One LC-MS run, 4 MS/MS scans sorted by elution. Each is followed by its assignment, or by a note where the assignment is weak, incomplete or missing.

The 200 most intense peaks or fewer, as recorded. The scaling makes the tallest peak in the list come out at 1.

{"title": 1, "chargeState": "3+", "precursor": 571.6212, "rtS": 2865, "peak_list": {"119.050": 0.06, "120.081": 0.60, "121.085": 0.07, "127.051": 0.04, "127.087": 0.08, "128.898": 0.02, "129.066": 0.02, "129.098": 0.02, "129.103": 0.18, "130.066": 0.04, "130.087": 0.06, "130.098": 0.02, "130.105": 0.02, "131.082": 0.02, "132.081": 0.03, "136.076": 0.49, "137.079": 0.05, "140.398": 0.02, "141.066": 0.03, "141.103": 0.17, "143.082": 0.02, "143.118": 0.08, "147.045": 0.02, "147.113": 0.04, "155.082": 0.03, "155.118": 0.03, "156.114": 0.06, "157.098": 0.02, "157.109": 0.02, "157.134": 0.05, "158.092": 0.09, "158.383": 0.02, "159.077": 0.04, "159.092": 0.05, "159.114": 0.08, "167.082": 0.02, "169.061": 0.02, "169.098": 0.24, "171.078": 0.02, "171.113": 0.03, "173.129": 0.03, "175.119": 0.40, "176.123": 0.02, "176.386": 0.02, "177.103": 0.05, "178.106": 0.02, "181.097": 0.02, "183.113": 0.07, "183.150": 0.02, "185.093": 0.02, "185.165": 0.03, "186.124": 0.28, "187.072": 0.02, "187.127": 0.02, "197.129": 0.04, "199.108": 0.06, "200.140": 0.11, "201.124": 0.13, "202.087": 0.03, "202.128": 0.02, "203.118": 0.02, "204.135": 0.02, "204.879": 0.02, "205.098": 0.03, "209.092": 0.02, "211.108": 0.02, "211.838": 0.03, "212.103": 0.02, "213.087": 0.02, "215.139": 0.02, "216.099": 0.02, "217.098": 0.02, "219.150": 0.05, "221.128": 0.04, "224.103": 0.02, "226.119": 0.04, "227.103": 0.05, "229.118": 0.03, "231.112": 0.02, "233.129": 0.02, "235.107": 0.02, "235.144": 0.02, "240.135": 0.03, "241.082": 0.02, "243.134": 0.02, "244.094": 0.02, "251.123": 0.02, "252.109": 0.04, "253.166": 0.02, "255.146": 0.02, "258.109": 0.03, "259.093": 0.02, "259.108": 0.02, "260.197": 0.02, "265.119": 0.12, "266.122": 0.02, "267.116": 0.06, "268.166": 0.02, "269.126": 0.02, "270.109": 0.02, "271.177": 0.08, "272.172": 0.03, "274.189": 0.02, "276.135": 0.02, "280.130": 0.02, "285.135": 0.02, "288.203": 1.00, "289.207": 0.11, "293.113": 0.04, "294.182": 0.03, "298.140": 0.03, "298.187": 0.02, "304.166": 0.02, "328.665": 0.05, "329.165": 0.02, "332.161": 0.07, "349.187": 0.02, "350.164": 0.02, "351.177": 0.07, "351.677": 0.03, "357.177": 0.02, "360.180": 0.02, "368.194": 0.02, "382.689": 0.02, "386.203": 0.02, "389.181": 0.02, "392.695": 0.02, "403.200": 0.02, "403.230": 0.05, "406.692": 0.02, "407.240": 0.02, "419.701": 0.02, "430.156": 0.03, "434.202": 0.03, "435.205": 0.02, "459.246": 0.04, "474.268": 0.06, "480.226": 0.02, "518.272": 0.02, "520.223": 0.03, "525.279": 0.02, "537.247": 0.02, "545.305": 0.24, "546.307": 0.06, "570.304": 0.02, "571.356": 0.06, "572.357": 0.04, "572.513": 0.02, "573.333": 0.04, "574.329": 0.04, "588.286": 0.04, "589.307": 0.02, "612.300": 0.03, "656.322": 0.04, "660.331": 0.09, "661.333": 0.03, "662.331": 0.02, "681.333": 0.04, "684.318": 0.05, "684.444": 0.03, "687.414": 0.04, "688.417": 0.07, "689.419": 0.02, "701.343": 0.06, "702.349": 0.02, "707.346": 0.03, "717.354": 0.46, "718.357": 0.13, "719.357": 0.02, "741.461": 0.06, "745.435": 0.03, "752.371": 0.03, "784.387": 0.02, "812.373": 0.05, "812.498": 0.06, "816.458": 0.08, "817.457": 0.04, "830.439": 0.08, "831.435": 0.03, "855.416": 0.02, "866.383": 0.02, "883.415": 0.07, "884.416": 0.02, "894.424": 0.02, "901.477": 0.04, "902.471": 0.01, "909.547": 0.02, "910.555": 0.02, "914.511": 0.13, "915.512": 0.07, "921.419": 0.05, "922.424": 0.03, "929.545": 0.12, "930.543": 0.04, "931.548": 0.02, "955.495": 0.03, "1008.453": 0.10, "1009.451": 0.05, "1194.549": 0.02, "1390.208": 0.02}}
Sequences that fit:
- (cam)-MYKGFQALGDAADIR (confidence 0.65)
- MYK(cam)GFQALGDAADIR (confidence 0.05)
- something else (confidence 0.30)
Too few site-determining ions to place the modification firmly.
Fragment annotation (top candidate): y1 = 175.119 | y2 = 288.203 | y3 = 403.230 | y4 = 474.268 | y5 = 545.305 | y6 = 660.331 | y7 = 717.354 | y8 = 830.439 | y9 = 901.477 | b3 = 480.226 | b4 = 537.247 | b4^2+ = 269.126 | b5 = 684.318 | b6 = 812.373 | b6^2+ = 406.692 | b7 = 883.415 | y1-H2O = 157.109 | y1-NH3 = 158.092 | y2-NH3 = 271.177 | y3-NH3 = 386.203 | b4-NH3 = 520.223 | b7-NH3 = 866.383 | a5 = 656.322 | a6 = 784.387 | a7 = 855.416 | internal AA = 143.082 | internal LG-CO = 143.118 | internal DA-CO = 159.077 | internal LG = 171.113 | internal GF-CO = 177.103 | internal KG = 186.124 | internal DA = 187.072 | internal DI-CO = 201.124 | internal GF = 205.098 | internal DI = 229.118 | internal GDA = 244.094 | internal DAA = 258.109 | internal FQ = 276.135 | internal YKG = 349.187 | internal ALGD = 357.177 | immonium F = 120.081 | immonium Y = 136.076 | immonium F isotope = 121.085 | immonium Y isotope = 137.079 | y1 isotope = 176.123 | internal KG isotope = 187.127 | internal DI-CO isotope = 202.128 | y2 isotope = 289.207 | y5 isotope = 546.307 | y6 isotope = 661.333 | y6 2nd isotope = 662.331 | y7 isotope = 718.357 | y7 2nd isotope = 719.357 | y8 isotope = 831.435 | b7 isotope = 884.416

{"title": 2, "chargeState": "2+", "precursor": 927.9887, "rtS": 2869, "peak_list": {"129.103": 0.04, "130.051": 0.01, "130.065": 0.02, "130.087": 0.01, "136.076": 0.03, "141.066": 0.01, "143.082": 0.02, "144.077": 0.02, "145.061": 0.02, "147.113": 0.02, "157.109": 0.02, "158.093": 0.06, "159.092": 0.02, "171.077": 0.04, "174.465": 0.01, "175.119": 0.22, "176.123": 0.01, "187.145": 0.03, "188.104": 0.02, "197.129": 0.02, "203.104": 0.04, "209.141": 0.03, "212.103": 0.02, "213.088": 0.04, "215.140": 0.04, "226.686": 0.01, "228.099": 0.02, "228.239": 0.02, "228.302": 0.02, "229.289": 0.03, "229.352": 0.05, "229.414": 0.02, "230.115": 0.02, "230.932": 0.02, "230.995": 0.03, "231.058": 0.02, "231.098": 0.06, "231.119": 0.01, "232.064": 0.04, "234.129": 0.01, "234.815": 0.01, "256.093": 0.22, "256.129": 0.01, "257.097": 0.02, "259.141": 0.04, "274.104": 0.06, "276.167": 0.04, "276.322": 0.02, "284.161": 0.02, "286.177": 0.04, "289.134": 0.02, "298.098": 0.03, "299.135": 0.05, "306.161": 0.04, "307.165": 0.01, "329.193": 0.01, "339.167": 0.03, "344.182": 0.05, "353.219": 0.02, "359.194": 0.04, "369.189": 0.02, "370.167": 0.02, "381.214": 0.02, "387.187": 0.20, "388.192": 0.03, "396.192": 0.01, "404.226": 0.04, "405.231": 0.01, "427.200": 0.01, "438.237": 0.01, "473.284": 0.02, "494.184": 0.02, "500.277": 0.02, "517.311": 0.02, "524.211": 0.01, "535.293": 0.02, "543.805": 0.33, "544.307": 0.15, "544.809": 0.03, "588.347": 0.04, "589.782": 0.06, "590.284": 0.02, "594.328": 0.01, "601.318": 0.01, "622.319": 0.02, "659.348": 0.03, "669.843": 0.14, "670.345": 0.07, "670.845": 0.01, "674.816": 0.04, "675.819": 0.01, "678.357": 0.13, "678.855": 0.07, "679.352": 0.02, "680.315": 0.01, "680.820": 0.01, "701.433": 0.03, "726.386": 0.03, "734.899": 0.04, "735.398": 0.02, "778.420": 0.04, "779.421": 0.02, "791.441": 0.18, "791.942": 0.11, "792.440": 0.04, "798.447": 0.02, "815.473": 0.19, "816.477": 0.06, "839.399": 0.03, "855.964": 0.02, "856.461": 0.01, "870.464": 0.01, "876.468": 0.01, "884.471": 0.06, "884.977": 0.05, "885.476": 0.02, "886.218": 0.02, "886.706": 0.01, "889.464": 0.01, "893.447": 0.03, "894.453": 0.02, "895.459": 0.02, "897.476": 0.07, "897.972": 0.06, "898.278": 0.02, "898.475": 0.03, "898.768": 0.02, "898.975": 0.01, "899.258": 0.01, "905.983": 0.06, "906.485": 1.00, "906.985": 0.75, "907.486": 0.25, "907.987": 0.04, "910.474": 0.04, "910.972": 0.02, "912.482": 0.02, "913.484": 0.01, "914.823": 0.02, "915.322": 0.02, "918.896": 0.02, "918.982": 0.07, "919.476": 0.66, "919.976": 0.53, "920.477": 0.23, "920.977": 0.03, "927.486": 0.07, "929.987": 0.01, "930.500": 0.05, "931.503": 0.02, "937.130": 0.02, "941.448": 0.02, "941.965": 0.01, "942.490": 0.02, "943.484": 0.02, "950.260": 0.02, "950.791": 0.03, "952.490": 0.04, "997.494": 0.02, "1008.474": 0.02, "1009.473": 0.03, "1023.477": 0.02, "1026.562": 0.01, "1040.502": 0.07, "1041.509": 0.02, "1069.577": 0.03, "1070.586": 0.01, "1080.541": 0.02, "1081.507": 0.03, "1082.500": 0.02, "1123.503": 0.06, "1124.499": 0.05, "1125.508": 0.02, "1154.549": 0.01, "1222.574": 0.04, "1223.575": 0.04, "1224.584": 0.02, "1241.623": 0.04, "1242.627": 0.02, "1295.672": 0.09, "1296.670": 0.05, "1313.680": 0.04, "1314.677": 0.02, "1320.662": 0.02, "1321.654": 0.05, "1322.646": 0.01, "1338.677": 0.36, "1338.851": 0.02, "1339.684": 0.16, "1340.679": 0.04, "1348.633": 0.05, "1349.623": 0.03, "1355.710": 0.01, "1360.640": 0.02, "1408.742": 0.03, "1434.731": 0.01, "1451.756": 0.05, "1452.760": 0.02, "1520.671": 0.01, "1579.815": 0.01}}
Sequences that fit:
- (carb)-TELLPGDRDNLAIQTR (confidence 0.90)
Intensity explained: 49%; Bond coverage: 14 of 15; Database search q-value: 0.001; Protein match: Insulin-like growth factor-binding protein 7 (IGFBP7, Q16270)
Fragment annotation: y1 = 175.119 | y2 = 276.167 | y3 = 404.226 | y4 = 517.311 | y5 = 588.347 | y6 = 701.433 | y7 = 815.473 | y8 = 930.500 | y9^2+ = 543.805 | y10^2+ = 601.318 | y12 = 1355.710 | y12^2+ = 678.357 | y13^2+ = 734.899 | y14^2+ = 791.441 | y15^2+ = 855.964 | b1 = 145.061 | b2 = 274.104 | b3 = 387.187 | b4 = 500.277 | b9 = 1040.502 | b10 = 1154.549 | b12 = 1338.677 | b12^2+ = 669.843 | b13 = 1451.756 | b13^2+ = 726.386 | b14 = 1579.815 | y1-H2O = 157.109 | y1-NH3 = 158.093 | y2-NH3 = 259.141 | y7-NH3 = 798.447 | y9-NH3 = 1069.577 | y9-NH3^2+ = 535.293 | y11-NH3 = 1241.623 | b2-H2O = 256.093 | b9-NH3 = 1023.477 | b12-H2O = 1320.662 | b13-NH3 = 1434.731 | a3 = 359.194 | precursor-H2O^2+ = 918.982 | precursor-NH3^2+ = 919.476 | internal QT-H2O = 212.103 | internal QT = 230.115 | y1 isotope = 176.123 | b2-H2O isotope = 257.097 | b3 isotope = 388.192 | y3 isotope = 405.231 | y9^2+ isotope = 544.307 | y9^2+ 2nd isotope = 544.809 | b12^2+ isotope = 670.345 | b12^2+ 2nd isotope = 670.845 | y12^2+ isotope = 678.855 | y12^2+ 2nd isotope = 679.352 | y13^2+ isotope = 735.398 | y14^2+ isotope = 791.942 | y14^2+ 2nd isotope = 792.440 | y7 isotope = 816.477 | y15^2+ isotope = 856.461 | precursor-NH3^2+ isotope = 919.976 | precursor-NH3^2+ 2nd isotope = 920.477 | precursor-NH3^2+ 3rd isotope = 920.977 | y8 isotope = 931.503 | b9 isotope = 1041.509 | y9-NH3 isotope = 1070.586 | y11-NH3 isotope = 1242.627 | b12 isotope = 1339.684 | b12 2nd isotope = 1340.679 | b13 isotope = 1452.760

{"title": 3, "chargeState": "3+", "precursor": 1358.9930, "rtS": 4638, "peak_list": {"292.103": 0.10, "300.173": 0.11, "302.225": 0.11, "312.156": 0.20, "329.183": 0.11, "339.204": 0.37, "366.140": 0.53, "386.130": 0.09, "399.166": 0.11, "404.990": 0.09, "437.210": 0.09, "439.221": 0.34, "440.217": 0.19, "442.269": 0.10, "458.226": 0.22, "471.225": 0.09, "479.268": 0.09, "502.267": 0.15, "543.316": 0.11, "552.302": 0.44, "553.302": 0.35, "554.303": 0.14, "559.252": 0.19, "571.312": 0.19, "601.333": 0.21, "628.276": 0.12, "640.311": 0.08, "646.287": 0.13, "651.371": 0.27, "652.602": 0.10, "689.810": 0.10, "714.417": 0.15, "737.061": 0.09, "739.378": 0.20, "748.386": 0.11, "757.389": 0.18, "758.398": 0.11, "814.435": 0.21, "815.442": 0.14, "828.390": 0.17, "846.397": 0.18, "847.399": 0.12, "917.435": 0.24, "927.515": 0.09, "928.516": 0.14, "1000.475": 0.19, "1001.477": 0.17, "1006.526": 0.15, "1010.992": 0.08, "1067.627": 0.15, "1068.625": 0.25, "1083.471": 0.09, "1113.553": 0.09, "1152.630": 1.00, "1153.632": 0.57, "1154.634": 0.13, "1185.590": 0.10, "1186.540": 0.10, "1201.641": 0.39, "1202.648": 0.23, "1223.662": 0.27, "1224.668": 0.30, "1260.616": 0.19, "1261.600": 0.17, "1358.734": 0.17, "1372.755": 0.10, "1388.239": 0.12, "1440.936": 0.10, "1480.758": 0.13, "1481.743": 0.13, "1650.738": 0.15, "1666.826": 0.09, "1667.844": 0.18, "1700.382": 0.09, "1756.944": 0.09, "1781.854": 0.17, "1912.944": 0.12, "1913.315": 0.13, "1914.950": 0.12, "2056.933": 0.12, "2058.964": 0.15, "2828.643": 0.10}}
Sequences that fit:
- ETVQLWPGPSGYSSLATLEGSMDGEEQAPQLYVLYEK as its M+2 isotope (confidence 0.90)
Intensity explained: 54%; Bond coverage: 15 of 36; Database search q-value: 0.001; Protein match: Sialidase-1 (NEU1, Q99519)
Fragment annotation: y3 = 439.221 | y4 = 552.302 | y5 = 651.371 | y6 = 814.435 | y7 = 927.515 | y9 = 1152.630 | y10 = 1223.662 | y12 = 1480.758 | y14 = 1666.826 | y15 = 1781.854 | y17^2+ = 1000.475 | y18 = 2056.933 | b4 = 458.226 | b5 = 571.312 | b6 = 757.389 | y35-H2O^2+ = 1912.944 | b3-H2O = 312.156 | b4-H2O = 440.217 | b6-H2O = 739.378 | a5 = 543.316 | internal TVQ = 329.183 | internal PQL = 339.204 | internal TVQL = 442.269 | internal PQLY = 502.267 | internal PGPSGY = 559.252 | internal PQLYV = 601.333 | internal PQLYVL = 714.417 | y4 isotope = 553.302 | y4 2nd isotope = 554.303 | b6 isotope = 758.398 | y6 isotope = 815.442 | y7 isotope = 928.516 | y9 isotope = 1153.632 | y9 2nd isotope = 1154.634 | y10 isotope = 1224.668

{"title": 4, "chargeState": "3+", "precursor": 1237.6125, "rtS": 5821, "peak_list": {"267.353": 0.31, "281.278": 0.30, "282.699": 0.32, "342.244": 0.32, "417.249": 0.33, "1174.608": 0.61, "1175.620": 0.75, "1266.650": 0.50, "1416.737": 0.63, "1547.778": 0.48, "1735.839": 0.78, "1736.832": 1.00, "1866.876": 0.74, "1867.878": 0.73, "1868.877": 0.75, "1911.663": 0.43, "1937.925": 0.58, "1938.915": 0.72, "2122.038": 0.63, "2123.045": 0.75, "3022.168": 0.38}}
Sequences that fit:
- ATGEDEN(deam)ILFSPLSIALAMGMMELGAQGSTQKEIR as its M+1 isotope (confidence 0.75)
- ATGEDENILFSPLSIALAMGMMELGAQGSTQKEIR as its M+2 isotope (confidence 0.15)
The 1 Da shift has two readings: isotope or deamidation.
Protein match: Neuroserpin (SERPINI1, Q99574)
Fragment annotation (top candidate): y3 = 417.249 | y11 = 1174.608 | y13 = 1416.737 | y14 = 1547.778 | y16 = 1735.839 | y17 = 1866.876 | y18 = 1937.925 | y20 = 2122.038 | y24^2+ = 1266.650 | y11 isotope = 1175.620 | y16 isotope = 1736.832 | y17 isotope = 1867.878 | y17 2nd isotope = 1868.877 | y18 isotope = 1938.915 | y20 isotope = 2123.045

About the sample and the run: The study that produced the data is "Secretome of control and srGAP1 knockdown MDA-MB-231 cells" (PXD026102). Species sampled: Homo sapiens. Conditioned medium collected after 48 h, concentrated and buffer-exchanged, then TCA/acetone precipitated, reduced, alkylated and trypsin digested, with C18 desalting; nanoLC C18 120-min gradient, Q Exactive HF, data-dependent top-20 HCD. The sample: strain: MDA-MB-231; material: conditioned medium (secretome); health: breast cancer; time: 48 h conditioning. Digestion protease: trypsin. The spectra were recorded on Q Exactive HF.